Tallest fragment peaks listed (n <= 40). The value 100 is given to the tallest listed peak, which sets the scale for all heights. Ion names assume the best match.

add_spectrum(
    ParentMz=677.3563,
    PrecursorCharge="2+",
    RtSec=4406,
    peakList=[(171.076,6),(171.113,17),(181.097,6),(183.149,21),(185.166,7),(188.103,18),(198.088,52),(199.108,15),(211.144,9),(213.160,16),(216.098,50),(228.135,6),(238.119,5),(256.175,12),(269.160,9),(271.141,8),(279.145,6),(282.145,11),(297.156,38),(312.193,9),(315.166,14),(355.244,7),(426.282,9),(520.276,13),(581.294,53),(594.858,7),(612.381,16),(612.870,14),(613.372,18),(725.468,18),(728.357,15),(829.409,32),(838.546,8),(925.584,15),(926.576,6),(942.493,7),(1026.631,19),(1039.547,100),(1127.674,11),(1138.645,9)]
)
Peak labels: 183.149 -> int PI-CO, 188.103 -> a2, 198.088 -> b2-H2O, 211.144 -> int PI, 216.098 -> b2, 297.156 -> b3-H2O, 312.193 -> int PIT, 315.166 -> b3, 520.276 -> y9 2+, 581.294 -> y5, 728.357 -> y6, 829.409 -> y7, 942.493 -> y8, 1039.547 -> y9
Match: NTVPITFPSSYK (prob. 99%)
Mods: none; Error: +0.3 ppm; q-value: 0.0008; Source protein: Melanoma-associated antigen C1 (MAGEC1, O60732); Position in protein: 1093-1104; Order taken from the database: N1-T2, P8-K12

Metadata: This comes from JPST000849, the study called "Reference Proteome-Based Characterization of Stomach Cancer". This one is from Homo sapiens. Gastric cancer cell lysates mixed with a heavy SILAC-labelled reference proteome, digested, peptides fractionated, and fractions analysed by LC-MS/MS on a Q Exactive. The protease used was trypsin. Acquisition: HCD on Q Exactive.